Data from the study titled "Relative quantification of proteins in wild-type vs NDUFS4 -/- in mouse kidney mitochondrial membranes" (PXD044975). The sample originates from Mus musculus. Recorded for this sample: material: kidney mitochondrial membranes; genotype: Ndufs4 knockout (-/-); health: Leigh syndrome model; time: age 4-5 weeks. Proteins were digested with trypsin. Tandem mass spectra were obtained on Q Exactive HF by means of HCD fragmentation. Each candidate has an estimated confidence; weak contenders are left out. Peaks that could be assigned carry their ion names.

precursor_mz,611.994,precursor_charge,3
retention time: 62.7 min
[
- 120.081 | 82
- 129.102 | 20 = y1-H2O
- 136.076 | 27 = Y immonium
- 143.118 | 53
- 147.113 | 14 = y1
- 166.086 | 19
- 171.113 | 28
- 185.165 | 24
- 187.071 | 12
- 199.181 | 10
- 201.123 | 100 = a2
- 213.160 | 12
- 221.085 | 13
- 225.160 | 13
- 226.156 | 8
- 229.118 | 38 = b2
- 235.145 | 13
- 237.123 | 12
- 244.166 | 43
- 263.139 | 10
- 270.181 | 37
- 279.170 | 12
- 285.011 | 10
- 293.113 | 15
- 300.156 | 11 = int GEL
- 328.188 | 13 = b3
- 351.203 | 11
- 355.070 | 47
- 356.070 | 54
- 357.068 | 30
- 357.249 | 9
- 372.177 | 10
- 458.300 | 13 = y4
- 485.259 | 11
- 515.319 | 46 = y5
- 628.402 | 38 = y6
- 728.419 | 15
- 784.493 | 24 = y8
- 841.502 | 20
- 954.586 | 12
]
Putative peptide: DIVYEMGELGVLGPTIK, 0.90
Mods: none | Share of listed intensity explained: 35% | Bonds covered: 7 of 16 | Protein match: Glutaryl-CoA dehydrogenase, mitochondrial (Gcdh, Q60759) | Precursor neutral mass: 1832.960 Da | Residues whose order the peaks leave open: D1-I2, Y4-L9, G10-V11, P14-I16
Further peaks fit a co-eluting peptide: GIVLLEELLPK, 2+, precursor 612.38. Ions: b2 171.113, y2 244.166, b3 270.181, y3 357.249, y6 728.419, y7 841.502, y8 954.586